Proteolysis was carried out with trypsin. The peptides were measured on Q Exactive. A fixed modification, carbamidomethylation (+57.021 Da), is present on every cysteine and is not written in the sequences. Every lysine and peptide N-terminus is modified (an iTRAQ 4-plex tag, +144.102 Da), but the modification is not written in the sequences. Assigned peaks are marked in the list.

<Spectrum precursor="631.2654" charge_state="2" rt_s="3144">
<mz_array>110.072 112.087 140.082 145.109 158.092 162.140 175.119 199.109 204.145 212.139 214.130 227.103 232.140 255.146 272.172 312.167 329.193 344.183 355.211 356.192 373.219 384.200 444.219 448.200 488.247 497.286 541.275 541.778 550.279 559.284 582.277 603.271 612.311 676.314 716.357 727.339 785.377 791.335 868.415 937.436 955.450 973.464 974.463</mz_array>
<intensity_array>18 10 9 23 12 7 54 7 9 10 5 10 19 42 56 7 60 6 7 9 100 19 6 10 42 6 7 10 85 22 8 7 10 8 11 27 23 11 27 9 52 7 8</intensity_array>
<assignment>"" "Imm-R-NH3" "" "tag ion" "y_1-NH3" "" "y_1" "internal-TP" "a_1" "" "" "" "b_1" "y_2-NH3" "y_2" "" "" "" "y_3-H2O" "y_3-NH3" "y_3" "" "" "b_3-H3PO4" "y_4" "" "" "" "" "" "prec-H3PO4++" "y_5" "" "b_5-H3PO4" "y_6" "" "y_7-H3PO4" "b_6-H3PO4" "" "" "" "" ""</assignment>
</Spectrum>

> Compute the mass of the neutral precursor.
The neutral mass is 1260.516 Da, from (m/z − 1.00728) × 2.

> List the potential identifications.
SM[Oxidation]S[Phospho]IDDTPR
Conf.: high, 98%

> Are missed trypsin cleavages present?
No site was missed.

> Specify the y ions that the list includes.
y1, y2, y3, y4, y5 and y6.

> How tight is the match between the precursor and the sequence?
The error is -1.3 ppm relative to the theoretical m/z of 631.2662.

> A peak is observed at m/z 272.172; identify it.
Assignment for m/z 272.172: y_2, i.e. the last 2 residues (PR), charge 1+.